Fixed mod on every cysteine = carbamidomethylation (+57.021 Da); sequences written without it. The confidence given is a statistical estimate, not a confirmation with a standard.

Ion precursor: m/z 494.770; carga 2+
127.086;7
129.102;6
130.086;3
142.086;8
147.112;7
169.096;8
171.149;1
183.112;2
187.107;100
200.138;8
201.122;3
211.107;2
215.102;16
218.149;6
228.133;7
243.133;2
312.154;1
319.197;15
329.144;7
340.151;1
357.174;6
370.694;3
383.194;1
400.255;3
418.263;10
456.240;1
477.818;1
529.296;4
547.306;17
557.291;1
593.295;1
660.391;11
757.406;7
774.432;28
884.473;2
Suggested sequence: DVNLEVTAK
Assignment confidence: good, 90%
Elemental formula: C42H73N11O16
Intensity explained: 87%
From protein: N-myc-interactor (NMI, Q13287)
Residues: 130-138
Observed mass: 987.525 Da
Order taken from the database: D1-V2
Peak identities:
187.11: a2
774.43: y7
547.31: y5
215.10: b2
319.20: y3
660.39: y6
418.26: y4
200.14: y2-H2O
757.41: y7-NH3
329.14: b3
147.11: y1
228.13: NL internal
218.15: y2
129.10: y1-H2O
357.17: NLE internal
529.30: y5-H2O
201.12: y2-NH3
400.26: y4-H2O
130.09: y1-NH3
243.13: LE internal
456.24: VNLE internal

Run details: Organism(s): Homo sapiens. Proteolysis: trypsin. Fragmentation was done with HCD.